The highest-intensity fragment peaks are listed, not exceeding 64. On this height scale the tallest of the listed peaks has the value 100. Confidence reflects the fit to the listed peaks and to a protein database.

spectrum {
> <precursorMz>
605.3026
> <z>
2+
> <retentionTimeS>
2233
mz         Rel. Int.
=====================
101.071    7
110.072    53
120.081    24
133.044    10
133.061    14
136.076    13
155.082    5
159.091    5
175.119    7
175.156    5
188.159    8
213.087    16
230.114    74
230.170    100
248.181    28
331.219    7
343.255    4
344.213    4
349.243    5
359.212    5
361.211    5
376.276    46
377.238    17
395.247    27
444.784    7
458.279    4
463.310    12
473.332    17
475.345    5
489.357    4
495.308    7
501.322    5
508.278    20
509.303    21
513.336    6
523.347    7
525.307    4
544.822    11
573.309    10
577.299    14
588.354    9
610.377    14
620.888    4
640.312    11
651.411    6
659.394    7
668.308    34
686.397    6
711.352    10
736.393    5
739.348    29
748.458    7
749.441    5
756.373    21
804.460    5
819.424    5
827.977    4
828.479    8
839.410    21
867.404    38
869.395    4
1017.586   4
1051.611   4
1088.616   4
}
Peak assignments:
intact tag	230.170
y2	230.114
b5	867.404
b3	668.308
b4	739.348
immonium F	120.081
a5	839.410
b2	508.278
b1	377.238
y2-17	213.087
y1	133.061
a3	640.312
immonium C(cam)	133.044
a4	711.352
immonium Q	101.071
a1	349.243
Candidate: [+229.1629]-FMC[+57.0215]AQLPN [99%]
Modified residues: a TMT 6/10/11-plex tag on the N-terminus and carbamidomethylation on C3 | Calculated mass: 1208.5885 Da | Error: +1.8 ppm | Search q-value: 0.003 | Measured neutral mass: 1208.591 Da | Specificity: one end was not made by the enzyme

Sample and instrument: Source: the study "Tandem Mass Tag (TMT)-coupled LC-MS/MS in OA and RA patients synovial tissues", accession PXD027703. Organism of origin: Homo sapiens. Sample details: run type: fraction series; material: synovial tissue; mixed groups: rheumatoid arthritis pools and osteoarthritis pools; extract: high pH reversed-phase peptide fraction. Peptides were produced with trypsin as the protease. Spectra were recorded on Q Exactive using HCD fragmentation.